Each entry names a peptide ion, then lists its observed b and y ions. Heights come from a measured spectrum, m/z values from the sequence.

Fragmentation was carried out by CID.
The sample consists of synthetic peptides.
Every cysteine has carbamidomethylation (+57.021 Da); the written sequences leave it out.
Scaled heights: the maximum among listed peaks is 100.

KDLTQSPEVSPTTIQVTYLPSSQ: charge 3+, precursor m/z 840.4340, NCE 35
418.193 36 y4
499.761 5 b9(2+)
531.277 16 y5
543.277 2 b10(2+)
586.320 14 b5
673.352 7 b6
694.341 16 y6
749.393 11 b14(2+)
795.388 16 y7
813.423 11 b15(2+)
862.957 14 b16(2+)
894.457 7 y8
899.447 5 b8
913.481 11 b17(2+)
995.012 27 b18(2+)
998.515 18 b9
1022.515 9 y9
1051.554 100 b19(2+)
1085.547 9 b10
1100.081 2 b20(2+)
1135.599 7 y10
1143.597 9 b21(2+)
1187.113 48 b22(2+)
1521.780 2 y14

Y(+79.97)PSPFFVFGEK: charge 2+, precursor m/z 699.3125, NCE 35
276.155 4 y2
333.177 8 y3
341.090 33 b2
428.122 52 b3
437.229 11 y7(2+)
480.245 23 y4
485.755 19 y8(2+)
525.174 8 b4
529.271 66 y9(2+)
577.798 22 y10(2+)
579.314 25 y5
672.243 44 b5
726.382 27 y6
819.311 7 b6
873.451 19 y7
918.380 15 b7
970.503 100 y8
1057.535 21 y9
1065.448 6 b8
1122.470 12 b9
1154.588 6 y10
1251.512 16 b10

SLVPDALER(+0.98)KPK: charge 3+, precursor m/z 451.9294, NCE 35
201.123 22 b2
300.192 10 b3
421.758 2 y7(2+)
527.798 68 y9(2+)
555.811 5 b10(2+)
577.332 100 y10(2+)
633.874 1 y11(2+)

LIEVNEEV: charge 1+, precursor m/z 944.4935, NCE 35
356.218 10 b3
376.171 2 y3
455.286 18 b4
490.214 17 y4
569.329 16 b5
589.283 17 y5
698.372 59 b6
718.325 22 y6
827.415 100 b7

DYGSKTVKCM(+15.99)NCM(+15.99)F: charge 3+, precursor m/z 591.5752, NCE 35
279.098 8 b2
313.122 2 y2
440.232 2 b8(2+)
473.152 3 y3
551.246 2 b5
561.216 2 y8(2+)
611.740 1 y9(2+)
650.787 5 b11(2+)
652.294 1 b6
675.787 2 y10(2+)
719.303 3 y11(2+)
730.802 12 b12(2+)
747.814 100 y12(2+)
751.362 4 b7
804.320 58 b13(2+)
894.261 3 y6